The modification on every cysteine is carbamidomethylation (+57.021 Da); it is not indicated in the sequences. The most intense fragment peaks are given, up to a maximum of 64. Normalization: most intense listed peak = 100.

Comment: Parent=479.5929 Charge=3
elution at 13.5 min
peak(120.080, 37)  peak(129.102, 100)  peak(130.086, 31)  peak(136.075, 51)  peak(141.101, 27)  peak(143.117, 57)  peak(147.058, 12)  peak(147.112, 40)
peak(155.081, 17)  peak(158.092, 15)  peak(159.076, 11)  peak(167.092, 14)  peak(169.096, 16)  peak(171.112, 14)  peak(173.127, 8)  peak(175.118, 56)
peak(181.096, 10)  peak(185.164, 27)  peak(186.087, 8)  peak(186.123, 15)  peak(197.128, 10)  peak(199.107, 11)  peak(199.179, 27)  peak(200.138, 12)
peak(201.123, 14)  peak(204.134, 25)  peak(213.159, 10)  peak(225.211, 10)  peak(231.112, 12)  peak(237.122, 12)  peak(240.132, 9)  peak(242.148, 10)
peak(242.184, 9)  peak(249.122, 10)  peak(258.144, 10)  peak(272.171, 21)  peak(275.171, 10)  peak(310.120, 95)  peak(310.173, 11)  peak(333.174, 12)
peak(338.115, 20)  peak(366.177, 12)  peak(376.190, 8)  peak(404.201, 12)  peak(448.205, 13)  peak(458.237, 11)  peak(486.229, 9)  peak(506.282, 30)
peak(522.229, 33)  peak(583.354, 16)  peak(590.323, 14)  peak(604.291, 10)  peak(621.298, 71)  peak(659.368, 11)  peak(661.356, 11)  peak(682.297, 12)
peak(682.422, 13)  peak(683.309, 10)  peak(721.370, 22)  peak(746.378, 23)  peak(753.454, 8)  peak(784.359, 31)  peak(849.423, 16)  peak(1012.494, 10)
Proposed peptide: LIPTYQSQPHPR
Estimated probability: 0.99
Lower-ranked matches: none
Mods: none
Molecular formula: C65H101N19O18
Monoisotopic mass: 1435.7572 Da
Matched intensity: 19%
Bonds covered: 7 of 11
Source protein: Butyrate--CoA ligase AAE11, peroxisomal (AAE11, Q9C8D4)
Organism: Arabidopsis thaliana
Neutral mass: 1435.757 Da
Assignments:
136.075  imm Y
158.092  y1-NH3
175.118  y1
199.179  a2
272.171  y2
404.201  y10(3+)
506.282  y4
721.370  y6
849.423  y7
1012.494  y8

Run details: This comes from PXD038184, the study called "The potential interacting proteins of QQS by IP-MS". This one is from Arabidopsis thaliana. Sample conditions: material: anthers; time: flower stage 12-15; extract: immunoprecipitate. The proteins had been digested by trypsin. Run on LTQ, fragmented with HCD.